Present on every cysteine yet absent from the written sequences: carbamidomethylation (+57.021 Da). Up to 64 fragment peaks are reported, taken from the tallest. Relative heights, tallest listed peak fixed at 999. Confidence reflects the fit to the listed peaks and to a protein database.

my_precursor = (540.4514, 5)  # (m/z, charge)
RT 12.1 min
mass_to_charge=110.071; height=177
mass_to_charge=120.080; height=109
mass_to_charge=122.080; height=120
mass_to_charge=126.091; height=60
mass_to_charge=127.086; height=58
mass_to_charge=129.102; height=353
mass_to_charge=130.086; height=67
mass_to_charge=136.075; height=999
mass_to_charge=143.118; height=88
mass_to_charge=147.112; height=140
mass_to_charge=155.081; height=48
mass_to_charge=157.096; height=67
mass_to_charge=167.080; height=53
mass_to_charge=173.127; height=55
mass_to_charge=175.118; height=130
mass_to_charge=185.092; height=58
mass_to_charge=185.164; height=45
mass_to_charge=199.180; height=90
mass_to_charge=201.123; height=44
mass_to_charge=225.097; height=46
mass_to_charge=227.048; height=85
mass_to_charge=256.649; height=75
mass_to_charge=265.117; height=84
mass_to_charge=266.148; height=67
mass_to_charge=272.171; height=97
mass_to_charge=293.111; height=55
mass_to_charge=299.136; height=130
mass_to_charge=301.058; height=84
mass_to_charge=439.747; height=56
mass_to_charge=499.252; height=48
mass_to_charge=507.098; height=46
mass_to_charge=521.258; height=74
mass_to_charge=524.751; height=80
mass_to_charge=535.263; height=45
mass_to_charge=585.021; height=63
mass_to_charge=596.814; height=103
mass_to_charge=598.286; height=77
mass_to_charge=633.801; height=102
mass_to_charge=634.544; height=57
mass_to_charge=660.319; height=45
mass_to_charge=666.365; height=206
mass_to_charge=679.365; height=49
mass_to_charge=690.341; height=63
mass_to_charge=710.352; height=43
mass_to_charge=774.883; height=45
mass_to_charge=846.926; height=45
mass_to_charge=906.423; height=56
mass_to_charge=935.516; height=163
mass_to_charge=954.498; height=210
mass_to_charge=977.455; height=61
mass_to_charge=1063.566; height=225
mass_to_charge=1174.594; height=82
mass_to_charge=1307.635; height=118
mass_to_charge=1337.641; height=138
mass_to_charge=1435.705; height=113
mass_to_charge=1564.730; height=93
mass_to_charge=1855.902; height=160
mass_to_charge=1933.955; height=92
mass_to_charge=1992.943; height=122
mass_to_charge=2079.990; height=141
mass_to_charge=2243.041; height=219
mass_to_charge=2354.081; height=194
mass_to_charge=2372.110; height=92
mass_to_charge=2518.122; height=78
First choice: YYEYSHYKEQDEQGPQQRPPR - almost certain, 99%
Modified residues: none
Chemical formula: C119H168N34O39
Theoretical neutral mass: 2697.2208 Da
Precursor mass error: -0.1 ppm
Share of listed intensity explained: 54%
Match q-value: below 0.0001
Protein: Protein unc-93 homolog B1 (Unc93b1, Q8VCW4)
Location: 190-210
Residues whose order the peaks leave open: P15-P19
Explained peaks:
imm Y: 136.075
y9: 1063.566
y18: 2243.041
y19-H2O: 2354.081
imm H: 110.071
y8: 935.516
y15: 1855.902
y17: 2079.990
a2: 299.136
y1: 175.118
y16: 1992.943
y11: 1307.635
y12: 1435.705
y10(2+): 596.814
y2: 272.171
y13: 1564.730
y19: 2372.110
YE-CO internal: 265.117
y10-H2O: 1174.594
y20-NH3: 2518.122
GP-CO internal: 127.086
y7(2+): 439.747
YE internal: 293.111
GP internal: 155.081
SH internal: 225.097
y14(2+): 846.926

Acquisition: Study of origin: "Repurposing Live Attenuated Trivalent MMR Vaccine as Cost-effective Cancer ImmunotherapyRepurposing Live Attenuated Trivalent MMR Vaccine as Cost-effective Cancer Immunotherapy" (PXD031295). In terms of species, the sample is from Mus musculus. Proteins were subjected to digestion with trypsin. Run on Orbitrap Exploris 480.